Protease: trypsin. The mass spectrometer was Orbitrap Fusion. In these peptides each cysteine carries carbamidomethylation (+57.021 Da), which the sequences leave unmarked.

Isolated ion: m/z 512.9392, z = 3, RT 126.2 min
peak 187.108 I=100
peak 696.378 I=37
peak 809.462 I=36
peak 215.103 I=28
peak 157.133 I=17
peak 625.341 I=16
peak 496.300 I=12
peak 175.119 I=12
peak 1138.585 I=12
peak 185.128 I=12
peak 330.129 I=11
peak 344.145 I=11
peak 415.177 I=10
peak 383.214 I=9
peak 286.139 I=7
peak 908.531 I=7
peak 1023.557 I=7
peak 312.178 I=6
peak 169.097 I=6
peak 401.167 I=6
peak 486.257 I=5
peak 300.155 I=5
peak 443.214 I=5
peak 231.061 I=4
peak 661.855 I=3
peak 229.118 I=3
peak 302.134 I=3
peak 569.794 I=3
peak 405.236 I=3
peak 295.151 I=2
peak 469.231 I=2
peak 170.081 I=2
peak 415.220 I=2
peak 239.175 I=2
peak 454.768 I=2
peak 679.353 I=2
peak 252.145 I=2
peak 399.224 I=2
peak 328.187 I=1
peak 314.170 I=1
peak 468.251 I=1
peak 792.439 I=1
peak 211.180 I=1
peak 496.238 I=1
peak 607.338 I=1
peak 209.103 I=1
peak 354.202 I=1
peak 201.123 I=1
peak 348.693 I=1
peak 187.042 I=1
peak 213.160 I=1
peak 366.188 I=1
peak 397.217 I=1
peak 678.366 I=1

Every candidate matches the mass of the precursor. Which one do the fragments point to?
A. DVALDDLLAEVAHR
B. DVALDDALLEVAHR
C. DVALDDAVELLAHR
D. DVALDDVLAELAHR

Select D (DVALDDVLAELAHR). Ion matches (b and y): 12 for A, 12 for B, 13 for C and 18 for D.

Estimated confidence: 99%
Peak annotations: 175.12 is y1, 312.18 is y2, 383.21 is y3, 496.30 is y4, 625.34 is y5, 696.38 is y6, 348.69 is y6 2+, 809.46 is y7, 405.24 is y7 2+, 908.53 is y8, 454.77 is y8 2+, 1023.56 is y9, 1138.59 is y10, 569.79 is y10 2+, 661.86 is y12 2+, 215.10 is b2, 286.14 is b3, 399.22 is b4, 295.15 is y2-NH3, 366.19 is y3-NH3, 678.37 is y6-H2O, 679.35 is y6-NH3, 792.44 is y7-NH3, 496.24 is b5-H2O, 187.11 is a2, 157.13 is int AL-CO, 185.13 is int AL, 201.12 is int LD-CO, 209.10 is int AH, 213.16 is int VL, 229.12 is int LD, 231.06 is int DD, 300.16 is int ALD, 314.17 is int LAE, 328.19 is int DVL, 330.13 is int DDV, 344.15 is int LDD, 443.21 is int LDDV